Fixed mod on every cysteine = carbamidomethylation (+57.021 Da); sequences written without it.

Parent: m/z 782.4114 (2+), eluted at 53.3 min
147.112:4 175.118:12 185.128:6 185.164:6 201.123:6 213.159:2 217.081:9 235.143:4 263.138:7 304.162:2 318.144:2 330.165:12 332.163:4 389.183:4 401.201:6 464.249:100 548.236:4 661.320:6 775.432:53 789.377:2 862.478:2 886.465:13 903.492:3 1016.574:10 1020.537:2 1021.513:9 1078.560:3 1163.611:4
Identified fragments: 147.112 y1 +K | 464.249 y4 +PGY | 775.432 y7 +PTI | 903.492 y8 +Q | 1016.574 y9 +L | 1163.611 y10 +M[Oxidation] | 217.081 b2 +TN[Deamidated] | 330.165 b3 +L | 401.201 b4 +A | 548.236 b5 +M[Oxidation] | 661.320 b6 +L | 789.377 b7 +Q | 886.465 y8-17 | 185.128 internal LA | 318.144 internal PGY | 332.163 internal LAM[Oxidation] | 389.183 internal M[Oxidation]LQ
Putative peptide: TN[Deamidated]LAM[Oxidation]LQPTIPGYK
P(correct): 0.98
Other candidates: none
PTMs: deamidation on N2 and oxidation on M5 | Precursor error: +4.4 ppm | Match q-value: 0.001 | Residues the ladder does not order: T1-N2, P8-I10, P11-Y13

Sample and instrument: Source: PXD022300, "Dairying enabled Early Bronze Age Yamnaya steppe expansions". Sample conditions: organism: Homo sapiens; material: dental calculus (ancient). Proteins were digested with trypsin. MS used: Q Exactive HF.